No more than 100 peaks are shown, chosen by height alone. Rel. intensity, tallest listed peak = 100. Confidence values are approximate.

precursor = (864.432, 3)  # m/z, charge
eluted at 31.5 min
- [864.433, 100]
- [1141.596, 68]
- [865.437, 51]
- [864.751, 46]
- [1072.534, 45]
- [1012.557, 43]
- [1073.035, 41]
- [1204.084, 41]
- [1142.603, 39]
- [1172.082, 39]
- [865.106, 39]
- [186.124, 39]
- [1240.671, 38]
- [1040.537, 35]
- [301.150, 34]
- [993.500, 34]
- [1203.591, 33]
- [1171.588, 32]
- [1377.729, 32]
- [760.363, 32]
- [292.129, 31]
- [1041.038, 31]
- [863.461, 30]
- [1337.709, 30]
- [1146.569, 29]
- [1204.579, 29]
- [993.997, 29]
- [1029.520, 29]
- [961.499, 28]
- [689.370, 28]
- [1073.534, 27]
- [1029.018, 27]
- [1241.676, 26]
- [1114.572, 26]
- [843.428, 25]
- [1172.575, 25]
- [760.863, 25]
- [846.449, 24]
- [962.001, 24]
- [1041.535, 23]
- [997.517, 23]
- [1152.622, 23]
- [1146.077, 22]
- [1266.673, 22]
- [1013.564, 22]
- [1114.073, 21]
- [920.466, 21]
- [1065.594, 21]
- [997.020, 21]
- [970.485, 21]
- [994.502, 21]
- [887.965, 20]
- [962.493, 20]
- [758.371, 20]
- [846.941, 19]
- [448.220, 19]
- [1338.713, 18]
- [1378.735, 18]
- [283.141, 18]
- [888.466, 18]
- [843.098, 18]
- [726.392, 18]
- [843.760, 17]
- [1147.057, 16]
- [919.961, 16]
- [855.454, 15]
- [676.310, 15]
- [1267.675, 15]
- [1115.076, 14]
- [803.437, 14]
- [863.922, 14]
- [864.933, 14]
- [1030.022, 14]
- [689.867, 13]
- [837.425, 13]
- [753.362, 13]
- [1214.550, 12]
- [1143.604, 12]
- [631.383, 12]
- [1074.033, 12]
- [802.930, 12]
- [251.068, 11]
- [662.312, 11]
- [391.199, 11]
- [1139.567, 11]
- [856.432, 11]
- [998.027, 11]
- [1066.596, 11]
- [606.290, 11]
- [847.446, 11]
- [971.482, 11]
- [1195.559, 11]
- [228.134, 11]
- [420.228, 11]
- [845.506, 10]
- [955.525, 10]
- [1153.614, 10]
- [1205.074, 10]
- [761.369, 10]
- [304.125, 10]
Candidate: GKDFSAFM(diox)AGGIHVEGTKYQFLR [strong, 90%]
Modified residues: dioxidation on M8; Chemical formula: C117H175N31O34S; Explained intensity: 51%; Bond coverage: 13 of 22; Measured neutral mass: 2590.274 Da; Stretches of unproven order: G1-K2, M8-A9, G10-I12, T17-K18, Y19-R23
Fragment matches: 186.124 b2+, 228.134 internal GGI, 283.141 b3-H2O+, 292.129 internal YQ, 301.150 b3+, 391.199 internal KDF, 448.220 b4+, 606.290 b6+, 676.310 b13++, 689.370 y11++, 689.867 y11++ isotope, 726.392 y5+, 753.362 b7+, 802.930 y14++, 803.437 y14++ isotope, 864.433 prec+++, 919.961 y16++, 920.466 y16++ isotope, 955.525 y7+, 993.500 y17++, 993.997 y17++ isotope, 994.502 y17++ 2nd isotope, 1012.557 y8+, 1013.564 y8+ isotope, 1029.018 y18++, 1029.520 y18++ isotope, 1030.022 y18++ 2nd isotope, 1072.534 y19++, 1073.035 y19++ isotope, 1073.534 y19++ 2nd isotope, 1074.033 y19++ 3rd isotope, 1141.596 y9+, 1142.603 y9+ isotope, 1143.604 y9+ 2nd isotope, 1146.077 y20++, 1146.569 y20++ isotope, 1203.591 y21++, 1204.084 y21++ isotope, 1204.579 y21++ 2nd isotope, 1205.074 y21++ 3rd isotope, 1214.550 b12+, 1240.671 y10+, 1241.676 y10+ isotope, 1377.729 y11+, 1378.735 y11+ isotope

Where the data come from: This one is from Pocillopora acuta. The sample: material: whole larvae (pool of 10); time: planula larva. The protease used was trypsin. Mass spectrometer Q Exactive HF, fragmentation HCD.